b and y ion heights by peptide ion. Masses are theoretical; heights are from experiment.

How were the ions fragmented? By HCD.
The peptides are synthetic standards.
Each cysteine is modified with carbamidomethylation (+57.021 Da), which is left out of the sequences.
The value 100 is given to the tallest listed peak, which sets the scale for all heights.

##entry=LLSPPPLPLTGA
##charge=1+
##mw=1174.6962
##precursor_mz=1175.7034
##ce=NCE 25
mz	intensity	annotation
458.261	5	y5
508.313	2	b5
668.398	2	y7
718.450	13	b7
765.451	13	y8
815.503	1	b8
862.503	100	y9
928.587	4	b9
949.535	20	y10
1029.634	4	b10
1086.656	1	b11

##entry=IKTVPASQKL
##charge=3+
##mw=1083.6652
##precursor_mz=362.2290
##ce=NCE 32
mz	intensity	annotation
132.102	17	y1
238.147	2	y4++
242.186	26	b2
260.197	100	y2
270.181	4	b5++
322.192	16	y6++
343.234	20	b3
388.255	7	y3
442.302	24	b4
475.287	52	y4
546.325	40	y5
643.377	21	y6

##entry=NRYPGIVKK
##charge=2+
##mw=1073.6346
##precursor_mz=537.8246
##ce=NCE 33
mz	intensity	annotation
147.113	32	y1
271.151	7	b2
275.208	36	y2
351.190	2	b6++
374.276	9	y3
400.724	1	b7++
434.215	7	b3
464.772	1	b8++
588.289	24	b5
641.434	6	y6
701.373	70	b6
800.441	100	b7
804.498	5	y7
928.536	42	b8

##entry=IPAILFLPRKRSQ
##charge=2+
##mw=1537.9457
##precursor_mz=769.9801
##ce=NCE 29
mz	intensity	annotation
147.076	69	y1
211.144	35	b2
282.181	64	b3
390.210	9	y3
395.265	51	b4
508.349	12	b5
518.305	18	y4
572.851	15	y9++
629.393	13	y10++
653.430	40	b11++
655.418	26	b6
696.946	36	b12++
713.438	100	y12++
771.458	30	y6
1031.611	18	y8
1144.695	25	y9

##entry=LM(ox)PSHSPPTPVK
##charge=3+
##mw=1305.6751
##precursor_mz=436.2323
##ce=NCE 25
mz	intensity	annotation
147.113	11	y1
246.181	1	y2
261.127	25	b2
271.171	1	y5++
291.639	7	b5++
319.697	18	y6++
335.155	7	b6++
343.234	11	y3
358.180	1	b3
363.213	2	y7++
383.681	1	b7++
431.743	19	y8++
432.208	1	b8++
444.282	2	y4
445.212	1	b4
475.259	9	y9++
482.731	2	b9++
523.785	100	y10++
531.258	1	b10++
541.334	12	y5
580.792	1	b11++
582.270	2	b5
597.303	16	y11++
638.387	33	y6
669.302	4	b6
725.419	13	y7
766.355	1	b7
862.478	2	y8
949.510	2	y9
964.456	1	b9

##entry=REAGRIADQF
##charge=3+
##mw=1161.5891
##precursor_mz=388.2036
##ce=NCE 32
mz	intensity	annotation
166.086	20	y1
285.659	24	b5++
342.201	6	b6++
377.720	14	b7++
414.210	2	b4
435.233	100	b8++
499.262	12	b9++
570.311	1	b5
683.395	1	b6

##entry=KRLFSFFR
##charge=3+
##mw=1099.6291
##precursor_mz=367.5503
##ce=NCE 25
mz	intensity	annotation
161.597	2	y2++
175.119	16	y1
235.132	18	y3++
273.182	9	b4++
278.648	11	y4++
285.203	1	b2
316.698	3	b5++
322.187	100	y2
352.182	1	y5++
390.232	3	b6++
398.287	2	b3
469.256	84	y3
486.774	42	y7++
545.356	5	b4
556.288	84	y4
632.388	2	b5
703.356	5	y5
779.456	1	b6
816.440	2	y6

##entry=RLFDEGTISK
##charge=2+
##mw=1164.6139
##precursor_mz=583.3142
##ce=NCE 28
mz	intensity	annotation
147.113	56	y1
234.145	100	y2
347.229	12	y3
410.203	7	b7++
505.298	8	y5
510.261	10	b9++
532.288	44	b4
634.341	36	y6
661.330	13	b5
718.352	18	b6
749.368	6	y7
819.400	77	b7
932.484	90	b8
1019.516	43	b9

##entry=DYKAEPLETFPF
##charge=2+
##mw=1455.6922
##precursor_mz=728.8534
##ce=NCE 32
mz	intensity	annotation
166.086	3	y1
263.139	100	y2
279.098	1	b2
352.666	1	b6++
407.193	1	b3
409.208	1	b7++
410.207	5	y3
473.729	1	b8++
478.230	3	b4
524.253	1	b9++
607.272	10	b5
704.325	1	b6
817.409	4	b7
850.435	1	y7
946.452	4	b8
1047.499	4	b9
1194.568	5	b10

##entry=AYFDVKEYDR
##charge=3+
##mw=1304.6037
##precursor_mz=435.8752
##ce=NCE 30
mz	intensity	annotation
175.119	25	y1
235.108	27	b2
290.146	4	y2
355.677	33	y5++
405.211	61	y6++
453.209	25	y3
462.725	37	y7++
536.259	100	y8++
582.252	79	y4
617.791	26	y9++
710.347	57	y5
809.415	26	y6
924.442	24	y7
1071.510	2	y8

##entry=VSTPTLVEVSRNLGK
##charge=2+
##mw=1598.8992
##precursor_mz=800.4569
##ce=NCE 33
mz	intensity	annotation
147.113	28	y1
187.108	5	b2
204.134	21	y2
317.218	10	y3
385.208	4	b4
431.261	11	y4
557.833	12	y10++
587.362	6	y5
599.340	10	b6
608.356	13	y11++
656.883	100	y12++
674.394	27	y6
698.408	34	b7
698.893	14	b13++
707.407	24	y13++
750.923	8	y14++
773.463	29	y7
902.505	77	y8
1001.574	77	y9
1114.658	24	y10
1215.706	19	y11
1312.758	54	y12
1396.779	6	b13

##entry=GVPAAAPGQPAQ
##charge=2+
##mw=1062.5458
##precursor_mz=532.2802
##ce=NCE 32
mz	intensity	annotation
147.076	62	y1
157.097	4	b2
218.114	17	y2
254.150	4	b3
315.166	100	y3
325.187	3	b4
396.224	7	b5
443.225	3	y4
467.261	16	b6
597.299	60	y6
668.336	11	y7
749.394	6	b9